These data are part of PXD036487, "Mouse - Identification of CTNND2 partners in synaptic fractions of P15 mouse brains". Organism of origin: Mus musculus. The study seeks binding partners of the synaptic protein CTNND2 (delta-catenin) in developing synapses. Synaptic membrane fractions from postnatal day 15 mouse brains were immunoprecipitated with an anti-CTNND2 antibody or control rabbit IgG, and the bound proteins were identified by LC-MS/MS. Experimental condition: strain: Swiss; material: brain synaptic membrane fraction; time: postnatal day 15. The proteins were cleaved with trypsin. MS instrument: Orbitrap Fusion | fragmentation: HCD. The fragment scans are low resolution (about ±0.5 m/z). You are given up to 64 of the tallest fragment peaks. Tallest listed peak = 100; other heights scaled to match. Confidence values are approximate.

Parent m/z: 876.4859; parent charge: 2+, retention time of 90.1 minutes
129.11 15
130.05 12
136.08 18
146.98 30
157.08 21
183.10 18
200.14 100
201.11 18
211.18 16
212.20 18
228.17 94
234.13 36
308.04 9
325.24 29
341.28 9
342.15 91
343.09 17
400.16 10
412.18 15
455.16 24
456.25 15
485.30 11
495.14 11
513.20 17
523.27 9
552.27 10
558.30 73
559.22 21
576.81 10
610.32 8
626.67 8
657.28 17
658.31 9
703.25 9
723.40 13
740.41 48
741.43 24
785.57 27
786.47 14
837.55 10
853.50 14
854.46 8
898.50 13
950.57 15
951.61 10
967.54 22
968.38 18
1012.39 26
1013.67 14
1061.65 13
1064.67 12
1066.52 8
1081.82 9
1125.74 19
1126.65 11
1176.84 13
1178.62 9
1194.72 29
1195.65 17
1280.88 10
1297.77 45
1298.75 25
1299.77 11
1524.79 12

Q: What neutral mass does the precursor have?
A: Multiplying (m/z − 1.00728) by 2 gives a neutral mass of 1750.957 Da.

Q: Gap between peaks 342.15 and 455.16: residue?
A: That is a gap of 113.01, so it matches leucine or isoleucine (L/I) (residue mass 113.08).

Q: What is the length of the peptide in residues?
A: The peptide has 16 residues.

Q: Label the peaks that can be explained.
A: y1 146.98, y2 234.13, y5 558.30, y6 657.28, y7 785.57, y8 898.50, y10 1125.74, y12 1297.77, y14 1524.79, b2 228.17, b3 342.15, b4 455.16, b7 740.41, b9 967.54, b11 1194.72, y1-18 129.11, b2-17 211.18, b3-17 325.24, b6-17 610.32, b7-17 723.40, b9-17 950.57, a2 200.14, y5 isotope 559.22, y6 isotope 658.31, b7 isotope 741.43, y7 isotope 786.47, b9-17 isotope 951.61, y10 isotope 1126.65, b11 isotope 1195.65, y12 isotope 1298.75

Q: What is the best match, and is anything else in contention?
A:
1. NINIGDLNIKVPNLSQ (confidence 0.99)

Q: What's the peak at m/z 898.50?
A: The peak at m/z 898.50 comes from y8, that is, the last 8 residues (IKVPNLSQ), charge 1+.

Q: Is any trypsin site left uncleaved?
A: The sequence shows 1: after K10.

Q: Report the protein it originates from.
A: AP-3 complex subunit sigma-2 (Ap3s2, Q8BSZ2), residues 176 to 191.

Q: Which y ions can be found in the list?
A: y1, y2, y5, y6, y7, y8, y10, y12 and y14.